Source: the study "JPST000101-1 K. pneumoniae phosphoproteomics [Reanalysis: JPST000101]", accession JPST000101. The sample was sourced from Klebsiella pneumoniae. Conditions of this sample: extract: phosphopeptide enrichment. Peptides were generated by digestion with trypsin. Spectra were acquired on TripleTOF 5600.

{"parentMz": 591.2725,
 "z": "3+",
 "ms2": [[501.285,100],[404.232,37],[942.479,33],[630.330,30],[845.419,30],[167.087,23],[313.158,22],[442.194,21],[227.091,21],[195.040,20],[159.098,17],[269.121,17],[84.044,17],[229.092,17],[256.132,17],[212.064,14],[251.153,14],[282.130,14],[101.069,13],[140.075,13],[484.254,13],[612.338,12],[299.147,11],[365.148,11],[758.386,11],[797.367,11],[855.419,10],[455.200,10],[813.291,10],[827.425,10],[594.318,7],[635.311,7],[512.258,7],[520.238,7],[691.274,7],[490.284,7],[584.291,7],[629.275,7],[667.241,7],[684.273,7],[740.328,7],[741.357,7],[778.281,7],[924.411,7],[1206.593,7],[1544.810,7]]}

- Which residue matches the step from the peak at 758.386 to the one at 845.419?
  The gap comes to 87.033. The residue that fits is serine (S), residue mass 87.032.

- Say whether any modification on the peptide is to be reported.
  Nope.

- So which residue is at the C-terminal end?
  Arginine [R].

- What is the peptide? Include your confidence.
  #1 NNWGQTEPSQEPSAAR (0.99)

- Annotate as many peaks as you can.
  84.044: imm E-18 | 159.098: y3^2+ | 212.064: b2-17 | 229.092: b2 | 256.132: int(PSA) | 404.232: y4 | 484.254: y5-17 | 501.285: y5 | 630.330: y6 | 684.273: b6-17 | 741.357: y7-17 | 758.386: y7 | 827.425: y8-18 | 845.419: y8 | 942.479: y9